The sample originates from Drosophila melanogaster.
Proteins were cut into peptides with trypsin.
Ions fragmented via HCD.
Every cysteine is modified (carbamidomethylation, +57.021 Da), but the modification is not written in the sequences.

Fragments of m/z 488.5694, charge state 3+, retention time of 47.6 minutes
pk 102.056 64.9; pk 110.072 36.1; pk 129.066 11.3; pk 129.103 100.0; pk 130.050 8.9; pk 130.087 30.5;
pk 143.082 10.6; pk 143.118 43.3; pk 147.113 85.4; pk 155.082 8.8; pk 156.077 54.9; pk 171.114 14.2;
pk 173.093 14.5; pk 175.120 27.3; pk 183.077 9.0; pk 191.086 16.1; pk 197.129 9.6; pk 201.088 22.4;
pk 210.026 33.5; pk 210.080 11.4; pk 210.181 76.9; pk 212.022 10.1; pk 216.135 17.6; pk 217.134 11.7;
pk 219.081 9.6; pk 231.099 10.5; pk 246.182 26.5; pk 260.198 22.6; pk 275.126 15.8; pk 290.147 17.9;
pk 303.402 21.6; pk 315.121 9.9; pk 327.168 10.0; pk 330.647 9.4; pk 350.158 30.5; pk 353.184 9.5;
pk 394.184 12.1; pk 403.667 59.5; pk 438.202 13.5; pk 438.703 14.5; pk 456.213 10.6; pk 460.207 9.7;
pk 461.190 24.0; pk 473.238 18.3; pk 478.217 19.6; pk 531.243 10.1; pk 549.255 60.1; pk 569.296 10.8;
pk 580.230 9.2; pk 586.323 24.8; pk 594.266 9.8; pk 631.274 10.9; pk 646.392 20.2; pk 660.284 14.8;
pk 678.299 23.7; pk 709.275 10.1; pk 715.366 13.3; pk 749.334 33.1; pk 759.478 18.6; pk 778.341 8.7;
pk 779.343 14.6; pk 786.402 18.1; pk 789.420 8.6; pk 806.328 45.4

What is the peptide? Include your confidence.
SKEQLEAEAQGHH
Confidence in the match: 99%

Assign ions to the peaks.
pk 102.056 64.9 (Imm-E); pk 110.072 36.1 (Imm-H); pk 129.066 11.3 (unknown); pk 129.103 100.0 (unknown); pk 130.050 8.9 (unknown); pk 130.087 30.5 (unknown);
pk 143.082 10.6 (unknown); pk 143.118 43.3 (unknown); pk 147.113 85.4 (unknown); pk 155.082 8.8 (unknown); pk 156.077 54.9 (y(1)); pk 171.114 14.2 (unknown);
pk 173.093 14.5 (b(3)^2+); pk 175.120 27.3 (unknown); pk 183.077 9.0 (unknown); pk 191.086 16.1 (unknown); pk 197.129 9.6 (unknown); pk 201.088 22.4 (unknown);
pk 210.026 33.5 (unknown); pk 210.080 11.4 (unknown); pk 210.181 76.9 (unknown); pk 212.022 10.1 (unknown); pk 216.135 17.6 (b(2)); pk 217.134 11.7 (unknown);
pk 219.081 9.6 (unknown); pk 231.099 10.5 (y(4)-NH3^2+); pk 246.182 26.5 (unknown); pk 260.198 22.6 (unknown); pk 275.126 15.8 (y(2)-H2O); pk 290.147 17.9 (unknown);
pk 303.402 21.6 (unknown); pk 315.121 9.9 (unknown); pk 327.168 10.0 (b(3)-H2O); pk 330.647 9.4 (y(6)-H2O^2+); pk 350.158 30.5 (y(3)); pk 353.184 9.5 (unknown);
pk 394.184 12.1 (internal AQGH); pk 403.667 59.5 (unknown); pk 438.202 13.5 (unknown); pk 438.703 14.5 (unknown); pk 456.213 10.6 (b(4)-NH3); pk 460.207 9.7 (y(4)-H2O);
pk 461.190 24.0 (y(4)-NH3); pk 473.238 18.3 (b(4)); pk 478.217 19.6 (y(4)); pk 531.243 10.1 (unknown); pk 549.255 60.1 (y(5)); pk 569.296 10.8 (b(5)-NH3);
pk 580.230 9.2 (unknown); pk 586.323 24.8 (b(5)); pk 594.266 9.8 (unknown); pk 631.274 10.9 (unknown); pk 646.392 20.2 (unknown); pk 660.284 14.8 (y(6)-H2O);
pk 678.299 23.7 (y(6)); pk 709.275 10.1 (unknown); pk 715.366 13.3 (b(6)); pk 749.334 33.1 (y(7)); pk 759.478 18.6 (unknown); pk 778.341 8.7 (unknown);
pk 779.343 14.6 (unknown); pk 786.402 18.1 (b(7)); pk 789.420 8.6 (unknown); pk 806.328 45.4 (unknown)

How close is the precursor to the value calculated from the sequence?
Taking 488.5673 as the calculated m/z, the error equals +4.3 ppm.

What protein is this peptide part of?
ATP synthase subunit d, mitochondrial (ATPsynD, Q24251), residues 166 to 178.

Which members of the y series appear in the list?
y1, y3, y4, y5, y6 and y7.